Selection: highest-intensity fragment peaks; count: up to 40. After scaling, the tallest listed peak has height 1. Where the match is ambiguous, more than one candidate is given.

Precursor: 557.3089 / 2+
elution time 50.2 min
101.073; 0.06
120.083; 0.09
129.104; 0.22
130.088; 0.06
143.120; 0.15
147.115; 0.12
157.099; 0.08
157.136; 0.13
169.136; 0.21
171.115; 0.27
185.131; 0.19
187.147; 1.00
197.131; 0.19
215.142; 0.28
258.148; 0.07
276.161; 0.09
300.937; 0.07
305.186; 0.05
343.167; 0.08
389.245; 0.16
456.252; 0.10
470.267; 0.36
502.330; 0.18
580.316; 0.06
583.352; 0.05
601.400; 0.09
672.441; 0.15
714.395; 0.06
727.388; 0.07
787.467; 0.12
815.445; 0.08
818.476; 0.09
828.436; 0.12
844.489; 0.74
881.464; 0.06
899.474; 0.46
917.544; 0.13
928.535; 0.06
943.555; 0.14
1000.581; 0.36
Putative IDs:
#1 TIATFFQSAK (confidence 0.99)
Molecular formula: C52H80N12O15; Mass error: +14.9 ppm; Backbone bonds with an ion: 6 of 9; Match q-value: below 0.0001
Fragment assignments:
mz,ion
101.073,imm(Q)
120.083,imm(F)
129.104,y1-H2O
130.088,y1-NH3
147.115,y1
187.147,a2
197.131,b2-H2O
215.142,b2
305.186,y3
580.316,y5
727.388,y6
828.436,y7
881.464,y8-H2O
899.474,y8
Another precursor seems to contribute: LGVGDAVLLEK (2+, m/z 557.34): b2 171.115, y2 276.161, y3 389.245, y4 502.330, y5 601.400, y6 672.441, y7 787.467, y8 844.489, y9 943.555, y10 1000.581

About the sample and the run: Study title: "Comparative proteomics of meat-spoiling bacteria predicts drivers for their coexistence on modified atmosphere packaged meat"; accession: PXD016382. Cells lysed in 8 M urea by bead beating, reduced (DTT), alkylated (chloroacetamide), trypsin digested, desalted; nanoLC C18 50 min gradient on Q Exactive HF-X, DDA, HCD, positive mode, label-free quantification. Recorded for this sample: material: bacterial cells; medium: meat simulation medium; time: exponential growth phase. Protease used: trypsin. Fragment spectra were generated by HCD and measured on Q Exactive HF-X.